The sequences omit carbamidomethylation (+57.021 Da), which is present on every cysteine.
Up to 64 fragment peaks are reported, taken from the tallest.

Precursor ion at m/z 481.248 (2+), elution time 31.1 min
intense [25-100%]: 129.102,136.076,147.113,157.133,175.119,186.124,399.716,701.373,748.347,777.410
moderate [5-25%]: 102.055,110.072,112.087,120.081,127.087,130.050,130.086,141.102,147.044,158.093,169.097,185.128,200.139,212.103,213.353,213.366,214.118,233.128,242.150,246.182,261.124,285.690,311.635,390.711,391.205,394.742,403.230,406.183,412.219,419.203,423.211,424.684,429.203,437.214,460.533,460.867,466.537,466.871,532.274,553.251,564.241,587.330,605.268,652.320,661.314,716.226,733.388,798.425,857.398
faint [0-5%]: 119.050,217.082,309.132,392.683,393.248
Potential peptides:
- YPNGHFVK - high
Source protein: Exosome complex exonuclease RRP44 (Dis3, Q9CSH3)
Organism: Mus musculus
What each peak is:
imm. H 110.07
imm. F 120.08
y1-H2O+ 129.10
y1-NH3+ 130.09
imm. Y 136.08
y1+ 147.11
a2+ 233.13
y2+ 246.18
b2+ 261.12
internal NGH 309.13
y7-NH3++ 391.21
y3+ 393.25
y7++ 399.72
internal PNGH 406.18
internal PNGHF 553.25
y5+ 587.33
internal PNGHFV 652.32
y6+ 701.37
y7+ 798.43

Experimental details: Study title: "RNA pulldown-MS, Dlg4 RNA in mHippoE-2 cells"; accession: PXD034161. Species of origin: Mus musculus. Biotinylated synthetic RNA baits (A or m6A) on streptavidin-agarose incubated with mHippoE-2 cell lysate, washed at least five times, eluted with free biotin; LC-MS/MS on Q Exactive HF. Proteolysis was carried out with trypsin. Data were collected on Q Exactive HF.